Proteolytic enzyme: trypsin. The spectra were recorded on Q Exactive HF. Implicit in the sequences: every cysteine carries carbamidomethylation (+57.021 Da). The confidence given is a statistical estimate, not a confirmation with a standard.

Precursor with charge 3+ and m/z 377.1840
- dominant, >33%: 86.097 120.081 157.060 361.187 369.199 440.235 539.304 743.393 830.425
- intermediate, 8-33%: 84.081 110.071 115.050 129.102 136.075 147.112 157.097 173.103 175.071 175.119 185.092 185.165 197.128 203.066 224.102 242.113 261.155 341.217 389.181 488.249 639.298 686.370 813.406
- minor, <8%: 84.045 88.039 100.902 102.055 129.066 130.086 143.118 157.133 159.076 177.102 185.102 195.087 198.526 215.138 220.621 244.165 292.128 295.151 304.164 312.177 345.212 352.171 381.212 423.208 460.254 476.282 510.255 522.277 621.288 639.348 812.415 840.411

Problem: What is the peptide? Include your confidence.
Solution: SDPSGFVAGHR [99%]

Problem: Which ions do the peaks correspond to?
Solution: Imm-D (88.039), Imm-H (110.071), Imm-F (120.081), int AG (129.066), int PS-CO (157.097), a2 (175.071), y1 (175.119), int PS (185.092), y3++ (185.102), int GH (195.087), b2 (203.066), y4++ (220.621), int PSG-H2O (224.102), int PSG (242.113), int SGF (292.128), y2-NH3 (295.151), int GFV (304.164), y2 (312.177), y3-NH3 (352.171), y3 (369.199), int PSGF (389.181), y4-NH3 (423.208), y4 (440.235), int PSGFV (488.249), y5-NH3 (522.277), y5 (539.304), y6 (686.370), y7 (743.393), y8-H2O (812.415), y8-NH3 (813.406), y8 (830.425)

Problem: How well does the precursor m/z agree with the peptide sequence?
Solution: Against the calculated m/z of 377.1843, the error is -0.9 ppm.

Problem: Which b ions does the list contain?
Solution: b2.

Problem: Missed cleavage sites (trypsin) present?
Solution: No, none.